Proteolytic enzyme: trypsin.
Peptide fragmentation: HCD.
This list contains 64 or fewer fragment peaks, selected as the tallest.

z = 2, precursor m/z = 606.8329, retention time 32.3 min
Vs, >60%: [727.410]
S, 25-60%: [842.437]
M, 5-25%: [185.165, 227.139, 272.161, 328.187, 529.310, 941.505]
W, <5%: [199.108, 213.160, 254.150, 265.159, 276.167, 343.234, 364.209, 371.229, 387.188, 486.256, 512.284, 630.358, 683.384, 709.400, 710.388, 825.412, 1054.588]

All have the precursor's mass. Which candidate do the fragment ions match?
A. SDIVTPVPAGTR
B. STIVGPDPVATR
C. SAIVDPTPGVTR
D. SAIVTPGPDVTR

(C)
Looking at matched b and y ions, we get 1 for A, 1 for B, 11 for C and 6 for D.

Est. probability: 0.99
Annotated peaks: y2 = 276.167, y5 = 529.310, y6 = 630.358, y7 = 727.410, y7^2 = 364.209, y8 = 842.437, y9 = 941.505, y10 = 1054.588, b3 = 272.161, b4 = 371.229, b5 = 486.256, y5-17 = 512.284, y7-18 = 709.400, y7-17 = 710.388, y8-17 = 825.412, b3-18 = 254.150, a4 = 343.234, internal-IV-28 = 185.165, internal-PT = 199.108, internal-IV = 213.160, internal-IVD = 328.187